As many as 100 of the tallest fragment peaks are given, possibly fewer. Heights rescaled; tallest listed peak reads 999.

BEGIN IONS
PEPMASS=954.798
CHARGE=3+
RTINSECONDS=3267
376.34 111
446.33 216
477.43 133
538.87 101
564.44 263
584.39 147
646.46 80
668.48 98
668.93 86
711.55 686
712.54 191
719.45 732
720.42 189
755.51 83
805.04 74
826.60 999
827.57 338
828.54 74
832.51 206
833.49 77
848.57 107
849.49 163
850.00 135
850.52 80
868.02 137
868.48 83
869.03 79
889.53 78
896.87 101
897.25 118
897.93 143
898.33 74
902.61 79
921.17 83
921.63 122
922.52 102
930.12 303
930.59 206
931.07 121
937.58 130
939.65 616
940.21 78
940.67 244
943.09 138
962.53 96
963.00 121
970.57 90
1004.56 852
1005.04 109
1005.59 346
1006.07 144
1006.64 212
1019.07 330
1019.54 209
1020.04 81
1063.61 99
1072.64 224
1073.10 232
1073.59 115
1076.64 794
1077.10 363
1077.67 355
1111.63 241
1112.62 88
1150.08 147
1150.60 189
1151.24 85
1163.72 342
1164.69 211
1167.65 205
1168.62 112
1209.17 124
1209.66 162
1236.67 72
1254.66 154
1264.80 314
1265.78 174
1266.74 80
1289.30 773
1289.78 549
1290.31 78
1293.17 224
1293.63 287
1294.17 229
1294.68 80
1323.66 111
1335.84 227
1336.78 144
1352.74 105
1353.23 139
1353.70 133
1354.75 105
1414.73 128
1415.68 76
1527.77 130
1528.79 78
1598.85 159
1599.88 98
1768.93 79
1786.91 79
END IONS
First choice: [TMT6plex]-TN[Deamidated]ASDLGN[Deamidated]YSC[Carbamidomethyl]LATSHLDFSTK[TMT6plex] [95%]
Chemical formula: C117[13C]8H194N28[15N]2O44S; Calculated mass: 2861.3795 Da; Residues the ladder does not order: T1-N2, A3-D5
Peak identities: y1 at 376.34, y2 at 477.43, y3 at 564.44, y4 at 711.55, y5 at 826.60, y6 at 939.65, y7++ at 538.87, y8 at 1163.72, y9 at 1264.80, y10 at 1335.84, y10++ at 668.48, y12++ at 805.04, y13++ at 848.57, y14++ at 930.12, y17++ at 1072.64, y20++ at 1209.17, b2 at 446.33, b5 at 719.45, b6 at 832.51, b7 at 889.53, b8 at 1004.56, b9 at 1167.65, b10 at 1254.66, b11 at 1414.73, b12 at 1527.77, b13 at 1598.85, b15 at 1786.91, b16++ at 962.53, b17++ at 1019.07, b19++ at 1150.08, y14-H2O++ at 921.17, b10-H2O at 1236.67, b12-H2O++ at 755.51, b15-H2O at 1768.93, y7 or b18++ at 1076.64, y4 M+1 at 712.54, b5 M+1 at 720.42, y5 M+1 at 827.57, b6 M+1 at 833.49, y8 M+1 at 1164.69, b9 M+1 at 1168.62, y9 M+1 at 1265.78, y10 M+1 at 1336.78, b11 M+1 at 1415.68, b12 M+1 at 1528.79, b13 M+1 at 1599.88

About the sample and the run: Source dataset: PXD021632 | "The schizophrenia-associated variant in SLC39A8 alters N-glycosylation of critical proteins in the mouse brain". Digestion enzyme: trypsin. Setup: Orbitrap Fusion Lumos, CID. Fragment tolerance: 0.5 m/z.